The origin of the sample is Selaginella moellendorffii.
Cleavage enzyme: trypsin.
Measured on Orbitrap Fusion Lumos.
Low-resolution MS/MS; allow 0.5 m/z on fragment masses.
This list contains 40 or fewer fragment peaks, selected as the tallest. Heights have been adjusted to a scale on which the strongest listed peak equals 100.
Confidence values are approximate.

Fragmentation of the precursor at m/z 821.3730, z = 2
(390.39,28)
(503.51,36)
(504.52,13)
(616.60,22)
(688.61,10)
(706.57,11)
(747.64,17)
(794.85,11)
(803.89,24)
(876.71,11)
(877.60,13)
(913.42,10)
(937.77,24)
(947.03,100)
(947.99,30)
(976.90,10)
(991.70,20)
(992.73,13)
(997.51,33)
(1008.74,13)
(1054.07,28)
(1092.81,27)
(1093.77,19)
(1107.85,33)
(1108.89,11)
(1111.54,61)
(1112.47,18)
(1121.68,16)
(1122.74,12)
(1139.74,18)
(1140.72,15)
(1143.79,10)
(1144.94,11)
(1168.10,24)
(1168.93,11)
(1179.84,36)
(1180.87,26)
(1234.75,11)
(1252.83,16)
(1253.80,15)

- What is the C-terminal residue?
  It is arginine (R).

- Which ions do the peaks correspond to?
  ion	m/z
y4+	390.39
y5+	503.51
y6+	616.60
y7+	747.64
y8+	876.71
y9+	991.70
y10+	1092.81
y11+	1179.84
b10+	1139.74
b11+	1252.83
b8-H2O+	877.60
b10-H2O+	1121.68
b11-H2O+	1234.75
y5+ 13C	504.52
y9+ 13C	992.73
y10+ 13C	1093.77
b10-H2O+ 13C	1122.74
b10+ 13C	1140.72
y11+ 13C	1180.87
b11+ 13C	1253.80

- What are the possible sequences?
  EADFSTDEMILSAGR
Certainty: 0.99

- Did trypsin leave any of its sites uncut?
  None present.

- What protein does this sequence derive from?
  NAD-dependent epimerase/dehydratase domain-containing protein (SELMODRAFT_228849, D8SGL9), residues 352 to 366 (not unique: other genes encoding it, 1).